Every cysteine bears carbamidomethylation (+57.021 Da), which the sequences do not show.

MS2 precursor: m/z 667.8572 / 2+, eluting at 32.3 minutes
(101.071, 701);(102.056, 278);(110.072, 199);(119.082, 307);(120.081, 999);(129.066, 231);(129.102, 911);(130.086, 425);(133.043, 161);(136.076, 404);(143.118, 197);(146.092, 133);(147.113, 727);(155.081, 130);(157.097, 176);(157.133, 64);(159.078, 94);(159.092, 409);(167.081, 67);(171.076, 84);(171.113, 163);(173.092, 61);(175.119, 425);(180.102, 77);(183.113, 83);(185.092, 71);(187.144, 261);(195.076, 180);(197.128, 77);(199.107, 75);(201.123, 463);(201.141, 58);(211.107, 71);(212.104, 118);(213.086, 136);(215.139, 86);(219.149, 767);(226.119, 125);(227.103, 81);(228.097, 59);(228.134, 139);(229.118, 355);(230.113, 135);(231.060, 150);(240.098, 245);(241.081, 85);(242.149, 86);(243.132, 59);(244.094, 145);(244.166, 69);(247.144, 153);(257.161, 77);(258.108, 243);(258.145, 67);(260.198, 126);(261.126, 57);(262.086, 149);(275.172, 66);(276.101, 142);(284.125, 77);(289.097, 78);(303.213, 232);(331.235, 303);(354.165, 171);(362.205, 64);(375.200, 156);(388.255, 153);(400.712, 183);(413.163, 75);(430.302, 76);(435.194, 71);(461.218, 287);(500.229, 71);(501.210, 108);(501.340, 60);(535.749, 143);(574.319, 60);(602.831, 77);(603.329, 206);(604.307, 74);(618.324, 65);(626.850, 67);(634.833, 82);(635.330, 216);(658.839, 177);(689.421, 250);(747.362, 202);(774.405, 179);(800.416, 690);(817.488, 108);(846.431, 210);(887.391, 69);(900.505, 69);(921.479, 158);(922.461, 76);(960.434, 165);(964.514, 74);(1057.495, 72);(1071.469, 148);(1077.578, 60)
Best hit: QELM[Oxidation]QSTAVAIK (high)
PTMs: oxidation on M4 | Calculated monoisotopic mass: 1333.6912 Da | Explained intensity: 27% | Bonds covered: 8 of 11 | Species: Phaeocystis antarctica | Measured neutral mass: 1333.700 Da | Order not shown by the fragments: Q1-E2, M4-Q5, S6-T7
Peak annotations:
* 147.113 = y1 +K
* 260.198 = y2 +I
* 331.235 = y3 +A
* 430.302 = y4 +V
* 501.340 = y5 +A
* 689.421 = y7 +ST
* 964.514 = y9 +M[Oxidation]Q
* 258.108 = b2 +QE
* 129.102 = y1-H2O
* 130.086 = y1-NH3
* 240.098 = b2-H2O
* 241.081 = b2-NH3
* 354.165 = b3-NH3
* 887.391 = b8-H2O
* 1057.495 = b10-H2O
* 101.071 = a1
* 230.113 = a2
* 242.149 = AVA internal
* 102.056 = imm E

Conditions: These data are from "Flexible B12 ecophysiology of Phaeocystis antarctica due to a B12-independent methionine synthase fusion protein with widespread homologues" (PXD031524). The sample originates from Phaeocystis antarctica. The protease used was trypsin. Instrument: Q Exactive.